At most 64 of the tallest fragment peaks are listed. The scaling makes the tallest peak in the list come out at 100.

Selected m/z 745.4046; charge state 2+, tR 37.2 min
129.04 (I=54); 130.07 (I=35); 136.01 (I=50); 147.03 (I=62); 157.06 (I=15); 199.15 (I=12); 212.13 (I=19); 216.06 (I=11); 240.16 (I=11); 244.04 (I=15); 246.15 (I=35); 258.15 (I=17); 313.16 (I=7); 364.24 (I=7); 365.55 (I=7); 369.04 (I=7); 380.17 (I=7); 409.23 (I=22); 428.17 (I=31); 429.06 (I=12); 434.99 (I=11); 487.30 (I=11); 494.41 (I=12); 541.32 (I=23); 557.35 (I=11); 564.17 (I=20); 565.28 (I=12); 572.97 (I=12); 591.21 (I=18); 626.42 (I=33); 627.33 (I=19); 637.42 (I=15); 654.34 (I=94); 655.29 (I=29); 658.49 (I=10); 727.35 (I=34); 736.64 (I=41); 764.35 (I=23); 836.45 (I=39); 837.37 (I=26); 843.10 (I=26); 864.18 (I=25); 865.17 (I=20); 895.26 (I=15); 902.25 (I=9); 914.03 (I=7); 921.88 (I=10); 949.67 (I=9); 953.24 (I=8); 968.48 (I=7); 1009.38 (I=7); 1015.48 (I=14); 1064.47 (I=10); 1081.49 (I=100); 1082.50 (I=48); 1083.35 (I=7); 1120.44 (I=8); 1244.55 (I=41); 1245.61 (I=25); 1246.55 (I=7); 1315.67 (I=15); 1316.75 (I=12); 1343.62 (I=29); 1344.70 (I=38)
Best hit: RSPLSIPNTDYVK, very strong
Bond coverage: 6 of 12; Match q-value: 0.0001; Order not fixed by the main ion series: R1-S2, P3-S5, P7-D10
Peak identities:
129.04 (I=54) <a1>; 130.07 (I=35) <n/a>; 136.01 (I=50) <Y immonium>; 147.03 (I=62) <y1>; 157.06 (I=15) <n/a>; 199.15 (I=12) <n/a>; 212.13 (I=19) <n/a>; 216.06 (I=11) <a2>; 240.16 (I=11) <n/a>; 244.04 (I=15) <b2>; 246.15 (I=35) <y2>; 258.15 (I=17) <n/a>; 313.16 (I=7) <a3>; 364.24 (I=7) <n/a>; 365.55 (I=7) <n/a>; 369.04 (I=7) <n/a>; 380.17 (I=7) <n/a>; 409.23 (I=22) <y3>; 428.17 (I=31) <n/a>; 429.06 (I=12) <n/a>; 434.99 (I=11) <n/a>; 487.30 (I=11) <n/a>; 494.41 (I=12) <n/a>; 541.32 (I=23) <b5>; 557.35 (I=11) <n/a>; 564.17 (I=20) <n/a>; 565.28 (I=12) <n/a>; 572.97 (I=12) <n/a>; 591.21 (I=18) <n/a>; 626.42 (I=33) <n/a>; 627.33 (I=19) <n/a>; 637.42 (I=15) <n/a>; 654.34 (I=94) <b6>; 655.29 (I=29) <b6 isotope>; 658.49 (I=10) <y12-H2O 2+>; 727.35 (I=34) <n/a>; 736.64 (I=41) <prec-H2O 2+>; 764.35 (I=23) <n/a>; 836.45 (I=39) <y7>; 837.37 (I=26) <y7 isotope>; 843.10 (I=26) <n/a>; 864.18 (I=25) <n/a>; 865.17 (I=20) <n/a>; 895.26 (I=15) <n/a>; 902.25 (I=9) <n/a>; 914.03 (I=7) <n/a>; 921.88 (I=10) <n/a>; 949.67 (I=9) <n/a>; 953.24 (I=8) <n/a>; 968.48 (I=7) <n/a>; 1009.38 (I=7) <n/a>; 1015.48 (I=14) <n/a>; 1064.47 (I=10) <b10-NH3>; 1081.49 (I=100) <b10>; 1082.50 (I=48) <b10 isotope>; 1083.35 (I=7) <n/a>; 1120.44 (I=8) <n/a>; 1244.55 (I=41) <b11>; 1245.61 (I=25) <b11 isotope>; 1246.55 (I=7) <n/a>; 1315.67 (I=15) <y12-H2O or a12>; 1316.75 (I=12) <n/a>; 1343.62 (I=29) <b12>; 1344.70 (I=38) <n/a>

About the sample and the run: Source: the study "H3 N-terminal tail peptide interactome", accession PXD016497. The sample is from Xenopus laevis. Streptavidin beads carrying biotinylated H3.3 tail peptides incubated with interphase or mitotic egg extracts, washed, on-bead trypsin/LysC digestion, C18 StageTip desalting; RSLCnano nanoLC coupled to an Orbitrap Fusion Tribrid; Sequest HF search (Proteome Discoverer). Recorded for this sample: material: egg extract; extract: biotinylated H3.3 N-terminal tail peptide pull-down, streptavidin beads. For digestion, trypsin was used. Fragmentation was carried out by HCD. The fragment scans are low resolution (about ±0.5 m/z).